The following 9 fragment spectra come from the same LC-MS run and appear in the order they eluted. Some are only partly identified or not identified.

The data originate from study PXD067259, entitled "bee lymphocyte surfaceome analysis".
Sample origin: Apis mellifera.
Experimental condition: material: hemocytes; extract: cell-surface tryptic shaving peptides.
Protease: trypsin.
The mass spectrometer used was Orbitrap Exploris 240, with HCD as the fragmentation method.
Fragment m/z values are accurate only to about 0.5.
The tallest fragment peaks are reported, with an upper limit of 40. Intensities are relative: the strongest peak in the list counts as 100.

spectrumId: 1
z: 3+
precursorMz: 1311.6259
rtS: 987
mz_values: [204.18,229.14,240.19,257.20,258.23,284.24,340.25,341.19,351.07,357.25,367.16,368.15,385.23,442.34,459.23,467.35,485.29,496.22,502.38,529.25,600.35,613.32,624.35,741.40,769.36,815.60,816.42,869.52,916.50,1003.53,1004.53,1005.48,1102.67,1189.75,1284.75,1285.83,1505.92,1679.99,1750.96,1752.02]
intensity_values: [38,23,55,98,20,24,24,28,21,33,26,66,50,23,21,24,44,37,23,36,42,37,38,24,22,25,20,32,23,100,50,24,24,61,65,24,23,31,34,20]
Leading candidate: VEQQQQQQQAVVSDQQQTVASSSTQSVSTSQASTGHK picked at isotope +2
Estimated confidence: 70%
Alternatives: VEQQQQQQQAVVSDQQQ[Deamidated]TVASSSTQSVSTSQASTGHK picked at isotope +1 - 5%; VEQQQQQQQ[Deamidated]AVVSDQQQTVASSSTQSVSTSQASTGHK picked at isotope +1 - 5%
The 1 Da shift has two readings: isotope or deamidation.
Fragment annotation (first sequence):
229.14,b2
284.24,y2
340.25,b3-NH3
341.19,y3
357.25,b3
442.34,y4
467.35,b4-H2O
485.29,b4
502.38,y10 2+
529.25,y5
600.35,y6
613.32,b5
741.40,b6
815.60,y8
869.52,b7
916.50,y9
1003.53,y10
1004.53,y10 13C
1102.67,y11
1189.75,y12
1505.92,y15
1679.99,y17
1750.96,y18
1752.02,y18 13C

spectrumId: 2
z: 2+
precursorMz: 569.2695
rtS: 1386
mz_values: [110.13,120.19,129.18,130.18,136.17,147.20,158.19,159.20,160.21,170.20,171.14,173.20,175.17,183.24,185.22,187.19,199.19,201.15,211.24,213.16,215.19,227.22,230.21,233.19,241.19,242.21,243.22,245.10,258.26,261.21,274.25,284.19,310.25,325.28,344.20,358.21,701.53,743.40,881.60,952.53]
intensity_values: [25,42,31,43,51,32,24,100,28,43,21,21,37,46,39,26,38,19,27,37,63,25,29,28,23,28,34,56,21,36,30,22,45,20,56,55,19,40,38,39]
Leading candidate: WADNTFEVR
Estimated confidence: 55%
Alternatives: none
Fragment annotation:
120.19,imm. F
158.19,y1-NH3
175.17,y1
230.21,a2
258.26,b2
274.25,y2

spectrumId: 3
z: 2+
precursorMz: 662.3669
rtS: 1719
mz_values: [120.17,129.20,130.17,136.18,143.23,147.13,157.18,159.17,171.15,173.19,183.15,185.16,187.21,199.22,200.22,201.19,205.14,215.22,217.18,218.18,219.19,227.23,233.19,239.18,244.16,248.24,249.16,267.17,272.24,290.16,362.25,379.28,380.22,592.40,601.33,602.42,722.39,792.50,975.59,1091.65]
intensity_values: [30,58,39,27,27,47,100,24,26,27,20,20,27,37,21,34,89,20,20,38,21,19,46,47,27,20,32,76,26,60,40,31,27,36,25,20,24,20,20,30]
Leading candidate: HELINN[Deamidated]LGTIAK
Estimated confidence: 65%
Alternatives: HELIN[Deamidated]NLGTIAK - 25%
Positional isomers that this scan does not fully resolve.
Fragment annotation (first sequence):
129.20,y1-H2O
147.13,y1
218.18,y2
239.18,a2
249.16,b2-H2O
267.17,b2
362.25,b3-H2O
722.39,b6
975.59,b9-H2O

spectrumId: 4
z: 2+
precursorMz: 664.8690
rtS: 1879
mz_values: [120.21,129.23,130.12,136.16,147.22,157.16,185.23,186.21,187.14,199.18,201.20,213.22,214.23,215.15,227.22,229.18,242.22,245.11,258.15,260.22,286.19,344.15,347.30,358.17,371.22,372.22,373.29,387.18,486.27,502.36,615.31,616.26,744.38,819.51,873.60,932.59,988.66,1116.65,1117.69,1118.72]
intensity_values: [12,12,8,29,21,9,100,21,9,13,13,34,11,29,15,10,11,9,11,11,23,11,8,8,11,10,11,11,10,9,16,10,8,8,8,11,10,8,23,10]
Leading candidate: IVEDLQEEIIK
Estimated confidence: 99%
Alternatives: none
Fragment annotation:
129.23,y1-H2O
147.22,y1
185.23,a2
213.22,b2
242.22,y2-H2O
260.22,y2
373.29,y3
502.36,y4
1116.65,y9

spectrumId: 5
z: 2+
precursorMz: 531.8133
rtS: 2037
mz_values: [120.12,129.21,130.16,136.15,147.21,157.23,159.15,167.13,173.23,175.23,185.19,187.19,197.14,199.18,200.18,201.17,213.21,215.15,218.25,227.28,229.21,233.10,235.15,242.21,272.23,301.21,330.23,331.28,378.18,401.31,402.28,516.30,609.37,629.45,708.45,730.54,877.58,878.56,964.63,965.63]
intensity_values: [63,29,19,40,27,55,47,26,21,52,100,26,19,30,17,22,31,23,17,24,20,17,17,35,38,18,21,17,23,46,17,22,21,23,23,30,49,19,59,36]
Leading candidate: GALLVYDIAK
Estimated confidence: 99%
Alternatives: none
Fragment annotation:
129.21,b2 or y1-H2O
136.15,imm. Y
147.21,y1
201.17,y2-NH3
218.25,y2
242.21,b3
609.37,y5
708.45,y6

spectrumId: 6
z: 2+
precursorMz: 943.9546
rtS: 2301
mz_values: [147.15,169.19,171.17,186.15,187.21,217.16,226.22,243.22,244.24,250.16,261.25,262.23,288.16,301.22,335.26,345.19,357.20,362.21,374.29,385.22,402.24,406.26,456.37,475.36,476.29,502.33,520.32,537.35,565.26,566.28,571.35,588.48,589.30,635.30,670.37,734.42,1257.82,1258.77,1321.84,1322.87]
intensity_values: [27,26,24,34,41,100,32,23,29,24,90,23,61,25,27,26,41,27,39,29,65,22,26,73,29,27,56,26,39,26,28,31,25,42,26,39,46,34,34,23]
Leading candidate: TDANYPAGFM[Oxidation]DVITINK picked at isotope +1
Estimated confidence: 99%
Alternatives: none
Fragment annotation:
147.15,y1
217.16,b2
243.22,y2-H2O
244.24,y2-NH3
261.25,y2
288.16,b3
374.29,y3
385.22,b4-NH3
402.24,b4
475.36,y4
476.29,y4 13C
537.35,a5
565.26,b5
571.35,y5-NH3
588.48,y5
1321.84,y12
1322.87,y12 13C

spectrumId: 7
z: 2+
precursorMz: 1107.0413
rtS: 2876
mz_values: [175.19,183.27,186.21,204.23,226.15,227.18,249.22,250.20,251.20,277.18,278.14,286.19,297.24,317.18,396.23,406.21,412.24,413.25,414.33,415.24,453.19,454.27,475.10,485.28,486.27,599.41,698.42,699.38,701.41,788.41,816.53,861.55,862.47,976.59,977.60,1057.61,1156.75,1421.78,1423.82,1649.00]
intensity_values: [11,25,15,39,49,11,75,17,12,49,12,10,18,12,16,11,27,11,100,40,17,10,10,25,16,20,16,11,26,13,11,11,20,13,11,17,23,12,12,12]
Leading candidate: LYSSDPQADFLDYVNAPIGK
Estimated confidence: 99%
Alternatives: none
Fragment annotation:
186.21,y2-H2O
204.23,y2
249.22,a2
277.18,b2
317.18,y3
396.23,y4-H2O
414.33,y4
485.28,y5
599.41,y6
698.42,y7
861.55,y8
862.47,b8
976.59,y9

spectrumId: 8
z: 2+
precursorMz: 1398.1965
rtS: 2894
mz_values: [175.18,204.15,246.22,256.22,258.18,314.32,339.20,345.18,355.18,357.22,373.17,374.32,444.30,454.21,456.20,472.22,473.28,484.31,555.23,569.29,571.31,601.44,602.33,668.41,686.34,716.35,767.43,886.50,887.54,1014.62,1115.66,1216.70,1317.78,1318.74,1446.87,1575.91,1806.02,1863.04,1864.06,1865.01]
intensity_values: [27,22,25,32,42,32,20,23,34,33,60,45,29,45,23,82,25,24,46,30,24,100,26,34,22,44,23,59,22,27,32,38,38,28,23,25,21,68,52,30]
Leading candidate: VDTGVVTLFGTEEETTTQGLDNLQAR picked at isotope +1
Estimated confidence: 99%
Alternatives: none
Fragment annotation:
175.18,y1
246.22,y2
345.18,a4
355.18,b4-H2O
357.22,y3-NH3
373.17,b4
374.32,y3
444.30,a5
454.21,b5-H2O
472.22,b5
473.28,b5 13C
571.31,b6
601.44,y5
602.33,y5 13C
716.35,y6
767.43,b8-H2O
886.50,y8
887.54,y8 13C
1014.62,y9
1115.66,y10
1216.70,y11
1317.78,y12
1318.74,y12 13C
1446.87,y13
1575.91,y14
1806.02,y16
1863.04,y17
1864.06,y17 13C

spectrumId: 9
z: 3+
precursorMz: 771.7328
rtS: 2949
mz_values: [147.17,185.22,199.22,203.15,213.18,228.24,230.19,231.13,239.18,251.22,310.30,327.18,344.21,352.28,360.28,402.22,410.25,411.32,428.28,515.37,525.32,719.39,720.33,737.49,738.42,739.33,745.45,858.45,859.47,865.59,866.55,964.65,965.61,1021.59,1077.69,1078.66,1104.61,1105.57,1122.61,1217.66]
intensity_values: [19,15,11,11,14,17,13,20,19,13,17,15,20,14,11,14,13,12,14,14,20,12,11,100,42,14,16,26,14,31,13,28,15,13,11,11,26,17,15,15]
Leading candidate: DDIYTHLYTLIVKPDNTYK picked at isotope +1
Estimated confidence: 99%
Alternatives: none
Fragment annotation:
147.17,y1
203.15,a2
213.18,b2-H2O
231.13,b2
310.30,y2
344.21,b3
411.32,y3
525.32,y4
719.39,y6-H2O
737.49,y6
738.42,y6 13C
745.45,b6
858.45,b7
859.47,b7 13C
865.59,y7
866.55,y7 13C
964.65,y8
965.61,y8 13C
1021.59,b8
1077.69,y9
1104.61,b9-H2O
1105.57,b9-H2O 13C
1122.61,b9
1217.66,b10-H2O